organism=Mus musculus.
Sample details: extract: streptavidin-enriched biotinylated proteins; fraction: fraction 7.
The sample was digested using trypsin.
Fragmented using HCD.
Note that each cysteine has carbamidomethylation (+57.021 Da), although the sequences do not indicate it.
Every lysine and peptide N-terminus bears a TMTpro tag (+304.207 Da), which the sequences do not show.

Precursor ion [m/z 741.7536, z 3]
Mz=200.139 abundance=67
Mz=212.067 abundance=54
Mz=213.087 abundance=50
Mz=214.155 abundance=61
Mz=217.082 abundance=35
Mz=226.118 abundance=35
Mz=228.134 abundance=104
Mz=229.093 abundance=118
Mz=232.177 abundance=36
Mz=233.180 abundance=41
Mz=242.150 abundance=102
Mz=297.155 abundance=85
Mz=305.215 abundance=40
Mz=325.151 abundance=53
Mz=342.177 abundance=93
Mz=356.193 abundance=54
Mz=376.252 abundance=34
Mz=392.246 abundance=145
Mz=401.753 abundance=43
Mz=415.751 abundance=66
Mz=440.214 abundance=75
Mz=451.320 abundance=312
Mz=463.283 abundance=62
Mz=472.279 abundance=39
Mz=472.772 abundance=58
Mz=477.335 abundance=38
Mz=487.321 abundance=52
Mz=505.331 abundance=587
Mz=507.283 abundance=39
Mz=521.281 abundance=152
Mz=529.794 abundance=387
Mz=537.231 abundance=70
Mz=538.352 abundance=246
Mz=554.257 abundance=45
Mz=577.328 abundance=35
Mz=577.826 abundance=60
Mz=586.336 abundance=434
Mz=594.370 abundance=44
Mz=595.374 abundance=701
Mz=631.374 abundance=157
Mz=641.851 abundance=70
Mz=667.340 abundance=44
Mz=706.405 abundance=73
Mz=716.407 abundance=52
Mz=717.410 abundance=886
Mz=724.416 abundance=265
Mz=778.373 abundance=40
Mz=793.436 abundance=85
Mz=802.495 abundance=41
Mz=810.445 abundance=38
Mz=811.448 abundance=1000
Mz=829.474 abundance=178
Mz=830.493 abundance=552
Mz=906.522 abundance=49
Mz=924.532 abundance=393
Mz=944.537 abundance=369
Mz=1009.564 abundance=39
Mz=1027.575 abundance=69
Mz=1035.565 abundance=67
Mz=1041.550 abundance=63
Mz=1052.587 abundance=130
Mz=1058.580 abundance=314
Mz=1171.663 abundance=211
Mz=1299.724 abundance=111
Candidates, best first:
1. SLPDINNLQISEGSK	99%
PTMs: only the fixed ones; Monoisotopic mass: 2222.2404 Da; Explained intensity: 75%; Bonds covered: 13 of 14; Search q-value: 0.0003; Order taken from the database: P3-D4
Ions assigned: IN-CO internal at 200.139, PD internal at 213.087, LQ-CO internal at 214.155, SE internal at 217.082, IN internal at 228.134, NN internal at 229.093, LQ internal at 242.150, intact tag at 305.215, INN internal at 342.177, NLQ internal at 356.193, b1+ at 392.246, PDIN internal at 440.214, y1+ at 451.320, a2+ at 477.335, b2-H2O+ at 487.321, b2+ at 505.331, y2+ at 538.352, PDINN internal at 554.257, y3+ at 595.374, PDINNL internal at 667.340, y4-H2O+ at 706.405, b4+ at 717.410, y4+ at 724.416, y5-H2O+ at 793.436, a5+ at 802.495, y5+ at 811.448, b5+ at 830.493, y6-H2O+ at 906.522, y6+ at 924.532, b6+ at 944.537, y7-NH3+ at 1035.565, b7-NH3+ at 1041.550, y7+ at 1052.587, b7+ at 1058.580, b8+ at 1171.663, b9+ at 1299.724